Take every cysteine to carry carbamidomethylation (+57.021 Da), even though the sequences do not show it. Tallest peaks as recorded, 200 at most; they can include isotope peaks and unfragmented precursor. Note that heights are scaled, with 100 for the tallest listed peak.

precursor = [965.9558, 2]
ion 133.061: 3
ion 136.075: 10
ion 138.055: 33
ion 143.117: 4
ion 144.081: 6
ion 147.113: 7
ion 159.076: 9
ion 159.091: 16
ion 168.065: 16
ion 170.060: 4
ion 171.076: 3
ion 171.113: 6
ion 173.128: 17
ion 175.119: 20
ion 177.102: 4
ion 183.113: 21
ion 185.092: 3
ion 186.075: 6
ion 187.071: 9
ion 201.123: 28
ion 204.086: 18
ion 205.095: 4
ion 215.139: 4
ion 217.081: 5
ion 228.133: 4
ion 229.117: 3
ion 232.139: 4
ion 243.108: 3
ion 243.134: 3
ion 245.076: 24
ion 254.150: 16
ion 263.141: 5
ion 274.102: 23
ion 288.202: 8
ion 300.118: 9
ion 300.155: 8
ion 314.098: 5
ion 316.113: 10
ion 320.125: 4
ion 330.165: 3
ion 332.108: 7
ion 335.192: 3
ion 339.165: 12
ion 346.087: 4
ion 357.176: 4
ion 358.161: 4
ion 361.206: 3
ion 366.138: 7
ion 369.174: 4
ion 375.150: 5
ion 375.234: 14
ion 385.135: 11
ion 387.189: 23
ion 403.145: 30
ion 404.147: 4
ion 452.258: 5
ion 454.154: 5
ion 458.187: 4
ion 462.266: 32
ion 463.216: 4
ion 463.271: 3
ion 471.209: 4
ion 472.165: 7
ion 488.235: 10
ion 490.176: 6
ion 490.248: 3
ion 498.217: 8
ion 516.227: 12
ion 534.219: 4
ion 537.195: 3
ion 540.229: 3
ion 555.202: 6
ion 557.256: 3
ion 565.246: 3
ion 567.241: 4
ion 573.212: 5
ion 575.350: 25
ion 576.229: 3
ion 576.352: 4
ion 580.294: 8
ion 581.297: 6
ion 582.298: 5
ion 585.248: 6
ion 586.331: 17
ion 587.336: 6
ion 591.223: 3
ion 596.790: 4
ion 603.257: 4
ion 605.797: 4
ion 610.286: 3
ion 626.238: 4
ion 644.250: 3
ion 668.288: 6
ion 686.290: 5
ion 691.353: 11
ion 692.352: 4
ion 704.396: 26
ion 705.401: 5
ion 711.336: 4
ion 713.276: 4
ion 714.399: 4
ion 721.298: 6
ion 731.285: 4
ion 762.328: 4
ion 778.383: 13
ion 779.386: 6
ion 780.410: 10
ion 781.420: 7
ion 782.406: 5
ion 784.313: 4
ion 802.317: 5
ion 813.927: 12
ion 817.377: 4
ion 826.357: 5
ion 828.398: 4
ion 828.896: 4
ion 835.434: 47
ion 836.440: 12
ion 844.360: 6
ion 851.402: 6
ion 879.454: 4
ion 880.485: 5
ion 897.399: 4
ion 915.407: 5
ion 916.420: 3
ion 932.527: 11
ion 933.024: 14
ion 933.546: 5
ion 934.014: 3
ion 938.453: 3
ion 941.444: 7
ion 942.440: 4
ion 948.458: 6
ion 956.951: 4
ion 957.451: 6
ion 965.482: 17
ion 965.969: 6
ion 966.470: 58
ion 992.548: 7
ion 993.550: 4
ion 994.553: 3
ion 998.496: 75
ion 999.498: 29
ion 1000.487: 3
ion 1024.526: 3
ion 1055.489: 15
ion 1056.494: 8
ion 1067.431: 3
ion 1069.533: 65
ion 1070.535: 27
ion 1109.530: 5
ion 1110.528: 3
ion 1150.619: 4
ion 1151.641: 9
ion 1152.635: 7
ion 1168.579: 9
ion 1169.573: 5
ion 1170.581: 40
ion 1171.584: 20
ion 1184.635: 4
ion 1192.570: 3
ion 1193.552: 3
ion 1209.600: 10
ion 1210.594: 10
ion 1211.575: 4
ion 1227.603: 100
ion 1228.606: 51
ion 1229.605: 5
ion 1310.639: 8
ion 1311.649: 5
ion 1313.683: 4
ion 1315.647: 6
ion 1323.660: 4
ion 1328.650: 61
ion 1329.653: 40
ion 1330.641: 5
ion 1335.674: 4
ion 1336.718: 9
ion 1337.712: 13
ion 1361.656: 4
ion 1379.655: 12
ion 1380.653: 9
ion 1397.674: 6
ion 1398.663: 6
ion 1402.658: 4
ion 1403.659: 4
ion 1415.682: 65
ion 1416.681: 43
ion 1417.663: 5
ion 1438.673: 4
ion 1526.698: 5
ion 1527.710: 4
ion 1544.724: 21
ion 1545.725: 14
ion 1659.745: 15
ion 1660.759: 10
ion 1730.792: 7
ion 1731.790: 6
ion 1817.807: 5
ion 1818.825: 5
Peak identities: 136.075: imm. Y, 175.119: y1, 288.202: y2, 330.165: int ELS, 375.150: int DTSA, 375.234: y3, 462.266: y4, 463.271: y4 iso1, 575.350: y5, 576.352: y5 iso1, 704.396: y6, 705.401: y6 iso1, 835.434: y7, 836.440: y7 iso1, 915.407: b9-H2O, 956.951: precursor-H2O^2+, 957.451: precursor-NH3^2+, 998.496: y8, 999.498: y8 iso1, 1069.533: y9, 1070.535: y9 iso1, 1170.581: y10, 1171.584: y10 iso1, 1310.639: y12-H2O, 1311.649: y12-H2O iso1, 1328.650: y12, 1329.653: y12 iso1, 1397.674: y13-H2O, 1415.682: y13, 1416.681: y13 iso1
Shortlist:
- (ac)-TRDTSASTAYMELSSLR (good, 90%)
Monoisotopic mass: 1929.9102 Da | Mass error: -6.8 ppm | Explained intensity: 34% | Residues the ladder does not order: T1-T4, A6-S7

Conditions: This one is from Homo sapiens. The fragments were produced by HCD.